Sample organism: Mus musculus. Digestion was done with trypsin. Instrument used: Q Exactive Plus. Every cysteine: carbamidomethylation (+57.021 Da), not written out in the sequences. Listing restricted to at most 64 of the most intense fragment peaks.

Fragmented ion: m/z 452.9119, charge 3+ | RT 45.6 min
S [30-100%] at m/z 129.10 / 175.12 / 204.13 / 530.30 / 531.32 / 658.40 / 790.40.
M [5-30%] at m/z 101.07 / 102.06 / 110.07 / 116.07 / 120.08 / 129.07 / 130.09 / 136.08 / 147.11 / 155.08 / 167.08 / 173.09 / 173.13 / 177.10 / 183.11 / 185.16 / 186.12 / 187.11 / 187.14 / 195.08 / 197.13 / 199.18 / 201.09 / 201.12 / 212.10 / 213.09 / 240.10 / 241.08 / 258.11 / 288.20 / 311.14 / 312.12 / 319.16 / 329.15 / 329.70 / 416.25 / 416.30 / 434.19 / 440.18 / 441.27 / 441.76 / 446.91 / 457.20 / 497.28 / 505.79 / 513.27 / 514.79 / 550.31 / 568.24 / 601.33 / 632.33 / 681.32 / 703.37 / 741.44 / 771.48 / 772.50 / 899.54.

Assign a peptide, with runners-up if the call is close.
QEAEQLKNQIR (secure, 99%)

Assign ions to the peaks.
101.07 = a1, 102.06 = imm. E, 173.09 = internal-EA-28, 175.12 = y1, 201.09 = internal-EA, 240.10 = b2-18, 241.08 = b2-17, 258.11 = b2, 288.20 = y2, 311.14 = b3-18, 312.12 = b3-17, 329.15 = b3, 329.70 = y5^2, 440.18 = b4-18, 441.76 = y7-17^2, 446.91 = precursor-18^3, 505.79 = y8-18^2, 514.79 = y8^2, 530.30 = y4, 550.31 = y9^2, 568.24 = b5-18, 658.40 = y5, 681.32 = b6-18, 771.48 = y6, 899.54 = y7